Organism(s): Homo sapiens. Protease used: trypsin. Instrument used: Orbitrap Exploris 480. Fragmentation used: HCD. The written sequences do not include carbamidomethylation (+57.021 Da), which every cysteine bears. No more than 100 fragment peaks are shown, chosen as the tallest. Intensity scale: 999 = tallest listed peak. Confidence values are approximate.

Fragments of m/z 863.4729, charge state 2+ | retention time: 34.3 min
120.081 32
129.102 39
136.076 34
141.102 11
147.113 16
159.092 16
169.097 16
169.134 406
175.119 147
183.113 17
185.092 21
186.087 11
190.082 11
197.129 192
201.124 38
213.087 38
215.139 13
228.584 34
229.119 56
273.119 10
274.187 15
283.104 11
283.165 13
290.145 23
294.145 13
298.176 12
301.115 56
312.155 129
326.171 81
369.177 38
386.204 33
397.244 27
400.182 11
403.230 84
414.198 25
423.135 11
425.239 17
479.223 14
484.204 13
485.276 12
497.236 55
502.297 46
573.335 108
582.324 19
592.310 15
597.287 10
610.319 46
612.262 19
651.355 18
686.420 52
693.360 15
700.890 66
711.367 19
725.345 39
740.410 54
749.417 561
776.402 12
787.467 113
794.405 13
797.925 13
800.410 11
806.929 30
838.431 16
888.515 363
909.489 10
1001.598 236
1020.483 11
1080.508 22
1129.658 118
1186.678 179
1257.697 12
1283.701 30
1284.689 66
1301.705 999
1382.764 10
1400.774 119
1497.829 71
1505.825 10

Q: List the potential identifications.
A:
- IDPVN(deam)GQITTIAVLDR 99%

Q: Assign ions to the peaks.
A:
169.134 → int PV-CO
175.119 → y1
185.092 → int DP-CO
186.087 → int GQ
197.129 → int PV
201.124 → a2
213.087 → int DP
215.139 → int IT
229.119 → b2
273.119 → y2-NH3
290.145 → y2
298.176 → a3
301.115 → int N(deam)GQ
312.155 → int DPV
326.171 → b3
369.177 → int PVN(deam)G
386.204 → y3-NH3
397.244 → a4
400.182 → int VN(deam)GQ
403.230 → y3
414.198 → int N(deam)GQI
425.239 → b4
485.276 → y4-NH3
497.236 → int PVN(deam)GQ
502.297 → y4
573.335 → y5
597.287 → b6
610.319 → int PVN(deam)GQI
651.355 → y12²⁺
686.420 → y6
700.890 → y13²⁺
725.345 → b7
740.410 → y14-H2O²⁺
749.417 → y14²⁺
787.467 → y7
797.925 → y15-H2O²⁺
806.929 → y15²⁺
838.431 → b8
888.515 → y8
1001.598 → y9
1129.658 → y10
1186.678 → y11
1283.701 → y12-H2O
1284.689 → y12-NH3
1301.705 → y12
1382.764 → y13-H2O
1400.774 → y13
1497.829 → y14

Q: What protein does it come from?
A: Cadherin-2 (CDH2, P19022), residues 546 to 561.

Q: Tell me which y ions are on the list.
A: y1, y2, y3, y4, y5, y6, y7, y8, y9, y10, y11, y12, y13, y14 and y15.